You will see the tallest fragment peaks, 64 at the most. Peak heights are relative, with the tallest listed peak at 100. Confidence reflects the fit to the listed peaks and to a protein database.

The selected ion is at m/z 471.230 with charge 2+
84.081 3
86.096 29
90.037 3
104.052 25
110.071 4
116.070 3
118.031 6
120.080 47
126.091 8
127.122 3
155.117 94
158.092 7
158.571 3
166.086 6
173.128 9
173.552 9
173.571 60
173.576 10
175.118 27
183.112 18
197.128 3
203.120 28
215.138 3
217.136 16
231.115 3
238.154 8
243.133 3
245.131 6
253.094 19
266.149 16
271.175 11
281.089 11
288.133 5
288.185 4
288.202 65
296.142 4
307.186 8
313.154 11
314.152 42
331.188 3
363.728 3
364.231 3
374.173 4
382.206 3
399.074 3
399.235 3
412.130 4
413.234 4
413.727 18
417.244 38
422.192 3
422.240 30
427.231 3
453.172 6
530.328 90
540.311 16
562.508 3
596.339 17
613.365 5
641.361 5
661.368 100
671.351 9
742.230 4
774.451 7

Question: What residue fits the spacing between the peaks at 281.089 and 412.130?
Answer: Gap: 131.041 | Match: methionine (M) | Residue mass: 131.040

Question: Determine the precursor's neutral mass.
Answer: It is 940.445 Da, since (m/z − 1.00728) × 2 gives that value.

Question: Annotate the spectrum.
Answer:
* 86.10 = Imm-L/I
* 104.05 = Imm-M
* 158.09 = y1-17
* 175.12 = y1
* 183.11 = b2-98
* 215.14 = internal IE-28
* 217.14 = internal IM-28
* 243.13 = internal IE
* 245.13 = internal IM
* 253.09 = a2
* 271.18 = y2-17
* 281.09 = b2
* 288.20 = y2
* 314.15 = b3-98
* 331.19 = y5(2+)
* 374.17 = internal MIE
* 399.24 = y3-18
* 412.13 = b3
* 417.24 = y3
* 422.24 = parent-98(2+)
* 427.23 = b4-98
* 530.33 = y4
* 661.37 = y5
* 774.45 = y6

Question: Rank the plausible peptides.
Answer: S[Phospho]IMIEIR (0.99)

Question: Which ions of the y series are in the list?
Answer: y1, y2, y3, y4, y5 and y6.

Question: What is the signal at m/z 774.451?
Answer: m/z 774.451 is identified as y6, representing the last 6 residues (IMIEIR), charge 1+.

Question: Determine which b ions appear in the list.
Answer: b2 and b3.